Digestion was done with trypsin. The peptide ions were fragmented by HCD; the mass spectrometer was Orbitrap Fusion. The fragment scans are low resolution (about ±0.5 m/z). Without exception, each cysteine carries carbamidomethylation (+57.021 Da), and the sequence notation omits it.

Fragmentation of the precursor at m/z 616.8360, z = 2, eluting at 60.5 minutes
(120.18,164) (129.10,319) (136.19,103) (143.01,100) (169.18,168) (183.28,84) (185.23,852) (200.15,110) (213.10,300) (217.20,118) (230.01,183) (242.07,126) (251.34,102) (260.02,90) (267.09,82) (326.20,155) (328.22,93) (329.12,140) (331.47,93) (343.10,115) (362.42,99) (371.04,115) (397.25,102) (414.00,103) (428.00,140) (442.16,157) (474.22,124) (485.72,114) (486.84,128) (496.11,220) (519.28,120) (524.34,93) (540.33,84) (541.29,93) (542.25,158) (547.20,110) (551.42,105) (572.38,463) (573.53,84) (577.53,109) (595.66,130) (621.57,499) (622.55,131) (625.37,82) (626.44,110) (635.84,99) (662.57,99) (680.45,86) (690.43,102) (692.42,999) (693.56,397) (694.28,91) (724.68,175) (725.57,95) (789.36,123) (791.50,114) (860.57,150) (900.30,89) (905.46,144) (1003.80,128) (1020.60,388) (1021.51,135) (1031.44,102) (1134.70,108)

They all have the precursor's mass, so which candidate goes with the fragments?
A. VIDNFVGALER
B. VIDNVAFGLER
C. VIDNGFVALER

Choose B, VIDNVAFGLER.

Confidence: almost certain
Fragment annotation: y4 474.22, y5 621.57, y6 692.42, y7 791.50, y8 905.46, y9 1020.60, b2 213.10, b3 328.22, b4 442.16, b5 541.29, b5-17 524.34, a2 185.23, imm. F 120.18, y5 iso1 622.55, y6 iso1 693.56, y9 iso1 1021.51